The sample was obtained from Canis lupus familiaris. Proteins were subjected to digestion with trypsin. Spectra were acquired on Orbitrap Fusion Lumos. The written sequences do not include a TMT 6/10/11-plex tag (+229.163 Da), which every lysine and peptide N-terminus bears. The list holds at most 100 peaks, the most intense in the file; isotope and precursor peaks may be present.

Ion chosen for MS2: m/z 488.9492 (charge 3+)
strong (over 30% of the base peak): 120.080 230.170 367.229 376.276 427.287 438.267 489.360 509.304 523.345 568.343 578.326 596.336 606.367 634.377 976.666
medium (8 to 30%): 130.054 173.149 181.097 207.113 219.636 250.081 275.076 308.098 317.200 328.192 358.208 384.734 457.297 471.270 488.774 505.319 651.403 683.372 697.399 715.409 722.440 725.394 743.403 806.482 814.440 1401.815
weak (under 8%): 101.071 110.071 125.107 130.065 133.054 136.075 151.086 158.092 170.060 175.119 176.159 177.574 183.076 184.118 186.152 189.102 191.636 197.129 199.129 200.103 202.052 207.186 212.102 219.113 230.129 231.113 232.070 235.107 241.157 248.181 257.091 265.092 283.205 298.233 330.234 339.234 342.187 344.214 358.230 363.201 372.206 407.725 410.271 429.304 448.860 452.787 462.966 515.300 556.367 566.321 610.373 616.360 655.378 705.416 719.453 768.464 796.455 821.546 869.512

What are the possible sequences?
HAASFAQFK
Certainty: 0.99

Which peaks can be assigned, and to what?
101.071,Imm-Q
110.071,Imm-H
120.080,Imm-F
184.118,b1^2+
200.103,internal AQ
207.113,internal SF-CO
219.113,internal FA
219.636,b2^2+
230.170,intact tag
235.107,internal SF
339.234,a1
363.201,b5-H2O^2+
367.229,b1
372.206,b5^2+
376.276,y1
407.725,b6^2+
410.271,a2
438.267,b2
509.304,b3
523.345,y2
568.343,a4
578.326,b4-H2O
596.336,b4
634.377,y3-NH3
651.403,y3
705.416,y4-NH3
715.409,a5
722.440,y4
725.394,b5-H2O
743.403,b5
814.440,b6
869.512,y5

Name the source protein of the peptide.
Clathrin heavy chain (CLTC, A0A8C0MFZ6), residues 197 to 205.

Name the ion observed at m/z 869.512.
m/z 869.512 = y5; the last 5 residues (FAQFK), charge 1+.

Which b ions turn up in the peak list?
b1, b2, b3, b4, b5 and b6.